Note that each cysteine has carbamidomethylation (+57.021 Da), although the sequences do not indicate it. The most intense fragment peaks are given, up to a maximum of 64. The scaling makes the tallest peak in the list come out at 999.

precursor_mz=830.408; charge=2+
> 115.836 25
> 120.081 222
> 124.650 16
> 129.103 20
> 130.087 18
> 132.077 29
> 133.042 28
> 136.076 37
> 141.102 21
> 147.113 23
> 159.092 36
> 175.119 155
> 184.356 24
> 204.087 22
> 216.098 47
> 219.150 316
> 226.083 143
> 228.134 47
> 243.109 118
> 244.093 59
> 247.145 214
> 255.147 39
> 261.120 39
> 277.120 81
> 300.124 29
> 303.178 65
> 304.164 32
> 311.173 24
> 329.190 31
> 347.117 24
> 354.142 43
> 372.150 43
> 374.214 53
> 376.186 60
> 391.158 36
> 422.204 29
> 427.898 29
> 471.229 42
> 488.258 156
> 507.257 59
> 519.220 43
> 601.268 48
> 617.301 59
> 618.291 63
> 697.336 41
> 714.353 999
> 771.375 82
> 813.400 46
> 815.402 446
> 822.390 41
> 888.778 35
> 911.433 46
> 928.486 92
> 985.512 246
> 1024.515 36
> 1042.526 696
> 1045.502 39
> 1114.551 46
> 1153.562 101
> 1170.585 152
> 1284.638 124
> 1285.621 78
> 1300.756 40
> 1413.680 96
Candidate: VFENQGGLTPENAQR [99%]
Modifications: none | Calculated monoisotopic mass: 1658.8012 Da | Share of listed intensity explained: 81% | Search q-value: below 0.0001
Ions assigned: {"120.081": "imm(F)", "175.119": "y1", "216.098": "internal EN-CO", "219.150": "a2", "226.083": "internal EN-H2O", "228.134": "internal GGL", "243.109": "internal NQ", "244.093": "internal EN", "247.145": "b2", "277.120": "internal FE", "303.178": "y2", "354.142": "internal ENQ-H2O", "372.150": "internal ENQ", "374.214": "y3", "376.186": "b3", "471.229": "y4-NH3", "488.258": "y4", "519.220": "internal FENQ", "601.268": "b5-NH3", "617.301": "y5", "618.291": "b5", "714.353": "y6", "815.402": "y7", "928.486": "y8", "985.512": "y9", "1024.515": "y10-H2O", "1042.526": "y10", "1153.562": "y11-NH3", "1170.585": "y11", "1284.638": "y12", "1413.680": "y13"}

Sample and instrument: Enzyme used for proteolysis: trypsin. Precursors were fragmented using HCD.